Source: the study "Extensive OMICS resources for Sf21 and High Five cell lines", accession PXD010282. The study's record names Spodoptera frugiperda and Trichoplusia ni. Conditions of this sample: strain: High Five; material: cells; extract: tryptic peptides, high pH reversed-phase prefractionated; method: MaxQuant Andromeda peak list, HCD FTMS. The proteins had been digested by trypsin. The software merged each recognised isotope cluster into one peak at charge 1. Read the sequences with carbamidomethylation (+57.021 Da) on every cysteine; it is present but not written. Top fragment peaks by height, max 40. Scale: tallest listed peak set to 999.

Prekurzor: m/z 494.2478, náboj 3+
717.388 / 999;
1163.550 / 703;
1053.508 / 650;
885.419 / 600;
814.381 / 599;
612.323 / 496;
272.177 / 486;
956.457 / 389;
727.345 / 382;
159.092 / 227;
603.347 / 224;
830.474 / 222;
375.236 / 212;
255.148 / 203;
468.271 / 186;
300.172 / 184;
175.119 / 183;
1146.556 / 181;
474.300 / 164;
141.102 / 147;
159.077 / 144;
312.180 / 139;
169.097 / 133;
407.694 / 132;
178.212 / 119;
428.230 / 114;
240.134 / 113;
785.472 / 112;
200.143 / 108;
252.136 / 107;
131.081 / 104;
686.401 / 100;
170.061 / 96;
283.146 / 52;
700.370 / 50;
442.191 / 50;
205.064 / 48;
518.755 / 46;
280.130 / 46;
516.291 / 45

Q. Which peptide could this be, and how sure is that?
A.
  WLQPAASDGSGVHR, 99%

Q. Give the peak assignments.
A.
131.081	int AS-28
141.102	int PA-28
159.077	int AS
159.092	immonium W
169.097	int PA
175.119	y1
240.134	int PAA
272.177	a2
300.172	b2
312.180	y2
407.694	y8^2
428.230	b3
442.191	int PAASD
468.271	y4
612.323	y6
727.345	y7
814.381	y8
885.419	y9
956.457	y10
1053.508	y11
1163.550	y12-18

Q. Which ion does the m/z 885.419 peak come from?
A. For m/z 885.419, the assignment is y9: the last 9 residues (ASDGSGVHR), charge 1+.

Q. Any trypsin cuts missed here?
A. No missed cleavages.